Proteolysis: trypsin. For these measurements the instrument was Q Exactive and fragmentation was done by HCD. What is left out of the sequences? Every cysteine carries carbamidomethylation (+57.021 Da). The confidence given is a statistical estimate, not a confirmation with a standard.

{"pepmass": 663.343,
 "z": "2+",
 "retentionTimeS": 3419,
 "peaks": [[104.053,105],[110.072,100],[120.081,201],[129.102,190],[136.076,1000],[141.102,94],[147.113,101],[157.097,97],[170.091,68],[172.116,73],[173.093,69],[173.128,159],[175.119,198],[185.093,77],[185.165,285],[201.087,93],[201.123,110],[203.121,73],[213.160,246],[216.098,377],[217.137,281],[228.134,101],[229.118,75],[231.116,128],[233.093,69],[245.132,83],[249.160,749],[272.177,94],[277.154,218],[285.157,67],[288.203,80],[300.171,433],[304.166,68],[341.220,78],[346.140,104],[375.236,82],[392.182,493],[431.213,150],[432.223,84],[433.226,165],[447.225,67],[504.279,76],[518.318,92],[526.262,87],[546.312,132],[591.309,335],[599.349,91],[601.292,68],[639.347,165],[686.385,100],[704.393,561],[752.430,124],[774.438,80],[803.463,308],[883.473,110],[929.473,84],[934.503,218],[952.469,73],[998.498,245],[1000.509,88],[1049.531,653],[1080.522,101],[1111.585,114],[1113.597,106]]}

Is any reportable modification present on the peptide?
None.

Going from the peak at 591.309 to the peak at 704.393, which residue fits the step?
Observed 113.084, residue mass 113.084, matched to leucine or isoleucine (L/I).

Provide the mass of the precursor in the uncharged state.
M = (m/z − 1.00728) × 2 = 1324.671 Da.

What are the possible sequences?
{"YLDMVISESLR": "99%"}

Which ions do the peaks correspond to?
- 136.076: immonium Y
- 249.160: a2
- 1049.531: y9
- 704.393: y6
- 392.182: b3
- 591.309: y5
- 803.463: y7
- 185.165: VI-CO internal
- 213.160: VI internal
- 277.154: b2
- 934.503: y8
- 175.119: y1
- 173.128: IS-CO internal
- 231.116: MV internal
- 201.123: IS internal
- 104.053: immonium M
- 346.140: DMV internal
- 686.385: y6-H2O
- 375.236: y3
- 288.203: y2
- 504.279: y4
- 229.118: LD internal
- 203.121: MV-CO internal
Looks chimeric with: TNIDMILSYTR, 2+, precursor 663.84. Ions: b2 216.098, y4 526.262, y5 639.347, y6 752.430, y7 883.473, y8 998.498, y9 1111.585